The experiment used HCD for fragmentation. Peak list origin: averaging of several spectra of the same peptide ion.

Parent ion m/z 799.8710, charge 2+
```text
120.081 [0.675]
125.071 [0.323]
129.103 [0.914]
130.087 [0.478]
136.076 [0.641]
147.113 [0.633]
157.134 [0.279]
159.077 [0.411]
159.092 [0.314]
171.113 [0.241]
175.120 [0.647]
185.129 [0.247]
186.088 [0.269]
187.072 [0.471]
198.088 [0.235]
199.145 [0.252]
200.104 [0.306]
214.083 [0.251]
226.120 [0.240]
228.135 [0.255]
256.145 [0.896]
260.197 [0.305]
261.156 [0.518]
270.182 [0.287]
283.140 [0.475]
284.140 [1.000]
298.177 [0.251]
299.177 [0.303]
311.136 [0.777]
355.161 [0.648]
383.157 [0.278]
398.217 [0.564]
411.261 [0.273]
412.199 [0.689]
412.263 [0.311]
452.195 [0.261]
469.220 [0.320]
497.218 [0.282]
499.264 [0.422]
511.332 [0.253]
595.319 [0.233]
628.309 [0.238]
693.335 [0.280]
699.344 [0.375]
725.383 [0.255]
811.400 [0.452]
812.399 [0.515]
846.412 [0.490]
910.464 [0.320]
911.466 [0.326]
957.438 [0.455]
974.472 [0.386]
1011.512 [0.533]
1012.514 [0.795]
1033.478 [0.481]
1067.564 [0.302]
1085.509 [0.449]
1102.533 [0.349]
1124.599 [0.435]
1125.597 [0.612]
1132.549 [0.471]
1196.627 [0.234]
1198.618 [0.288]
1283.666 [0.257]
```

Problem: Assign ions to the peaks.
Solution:
y1	147.113
y2	261.156
y3	398.217
y4	499.264
y5	628.309
y6	699.344
y7	846.412
y8	974.472
y9	1102.533
y11²⁺	693.335
b2	214.083
b3	311.136
b4	497.218
y1-H2O	129.103
y1-NH3	130.087
y8-NH3	957.438
y9-NH3	1085.509
a2	186.088
a3	283.140
a4	469.220
internal-PWQ	412.199
imm F	120.081
imm W	159.092

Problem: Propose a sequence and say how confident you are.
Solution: [+27.9949]-ANPWQQFAETHNK
Est. probability: 0.99

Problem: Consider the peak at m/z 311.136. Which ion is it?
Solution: Assignment for m/z 311.136: b3, i.e. the first 3 residues (ANP), charge 1+.

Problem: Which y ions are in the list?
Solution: y1, y2, y3, y4, y5, y6, y7, y8, y9 and y11.